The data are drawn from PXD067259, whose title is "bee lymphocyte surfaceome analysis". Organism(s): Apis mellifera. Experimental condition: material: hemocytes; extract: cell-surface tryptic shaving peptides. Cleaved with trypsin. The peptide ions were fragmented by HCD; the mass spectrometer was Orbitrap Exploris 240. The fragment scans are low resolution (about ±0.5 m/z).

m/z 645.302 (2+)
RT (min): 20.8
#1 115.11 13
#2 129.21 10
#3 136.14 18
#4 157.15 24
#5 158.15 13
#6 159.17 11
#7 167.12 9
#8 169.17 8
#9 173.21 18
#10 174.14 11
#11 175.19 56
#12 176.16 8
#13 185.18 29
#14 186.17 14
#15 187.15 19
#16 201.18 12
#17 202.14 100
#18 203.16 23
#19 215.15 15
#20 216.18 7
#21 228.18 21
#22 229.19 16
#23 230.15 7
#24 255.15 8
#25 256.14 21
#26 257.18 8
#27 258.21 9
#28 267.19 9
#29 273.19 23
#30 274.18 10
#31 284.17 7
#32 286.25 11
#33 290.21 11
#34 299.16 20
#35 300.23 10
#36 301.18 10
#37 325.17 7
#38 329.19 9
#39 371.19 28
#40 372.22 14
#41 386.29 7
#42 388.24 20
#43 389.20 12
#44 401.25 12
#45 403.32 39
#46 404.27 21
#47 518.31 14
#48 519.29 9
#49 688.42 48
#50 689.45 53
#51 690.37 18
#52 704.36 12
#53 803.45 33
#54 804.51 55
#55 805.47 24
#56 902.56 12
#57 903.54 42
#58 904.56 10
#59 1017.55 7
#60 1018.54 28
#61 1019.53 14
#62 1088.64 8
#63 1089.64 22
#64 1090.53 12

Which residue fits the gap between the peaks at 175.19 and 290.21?
Difference 115.02, in line with aspartate (D) (residue mass 115.03).

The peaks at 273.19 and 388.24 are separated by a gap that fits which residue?
Here the gap is 115.05, a match for aspartate (D) with its residue mass of 115.03.

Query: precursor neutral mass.
The m/z less the proton mass (1.00728), all multiplied by 2, is 1288.589 Da.

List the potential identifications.
1) SNADVDGLDLDR 0.99

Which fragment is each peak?
mz,ion
157.15,y1-H2O
175.19,y1
185.18,b2-NH3
202.14,b2
255.15,b3-H2O
256.14,b3-NH3
273.19,b3
290.21,y2
371.19,b4-NH3
386.29,y3-NH3
388.24,b4
403.32,y3
518.31,y4
688.42,y6
803.45,y7
902.56,y8
1017.55,y9
1088.64,y10